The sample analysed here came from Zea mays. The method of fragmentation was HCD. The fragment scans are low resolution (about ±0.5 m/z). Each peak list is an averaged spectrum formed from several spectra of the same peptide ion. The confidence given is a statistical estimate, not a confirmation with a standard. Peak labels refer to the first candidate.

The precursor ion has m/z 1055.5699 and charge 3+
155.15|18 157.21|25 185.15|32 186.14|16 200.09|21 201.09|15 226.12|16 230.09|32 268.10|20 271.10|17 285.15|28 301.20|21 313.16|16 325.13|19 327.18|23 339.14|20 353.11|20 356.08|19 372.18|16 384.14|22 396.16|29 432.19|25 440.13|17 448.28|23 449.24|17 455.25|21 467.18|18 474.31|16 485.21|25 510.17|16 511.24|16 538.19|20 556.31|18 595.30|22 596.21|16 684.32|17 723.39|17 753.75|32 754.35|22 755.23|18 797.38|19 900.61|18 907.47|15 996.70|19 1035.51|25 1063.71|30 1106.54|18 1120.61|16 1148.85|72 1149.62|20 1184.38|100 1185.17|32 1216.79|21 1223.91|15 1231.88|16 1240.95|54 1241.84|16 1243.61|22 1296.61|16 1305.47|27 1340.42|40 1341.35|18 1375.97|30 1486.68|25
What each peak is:
432.19  y4+
595.30  y5+
723.39  y6+
907.47  y8+
1035.51  y10+
1106.54  y11+
1243.61  y12+
1486.68  y14+
900.61  y17++
1148.85  y22++
1184.38  y23++
1240.95  y24++
1305.47  y25++
1340.42  y26++
1375.97  y27++
185.15  b2+
485.21  b5+
556.31  b6+
684.32  b7+
797.38  b8+
268.10  b3-H2O+
396.16  b4-H2O+
467.18  b5-H2O+
538.19  b6-H2O+
1120.61  y21++ or b23-H2O++
Rank 1: ALTQAAQLAGIN(+0.98)VLSLINEHAGAALQYGIDK
How sure: 0.95
Next best: ALTQAAQLAGINVLSLIN(+0.98)EHAGAALQYGIDK (0.05)
Modified residues: deamidation on N12
Chemical formula: C140H230N38O45
Calculated mass: 3163.6877 Da
Bonds covered: 16 of 30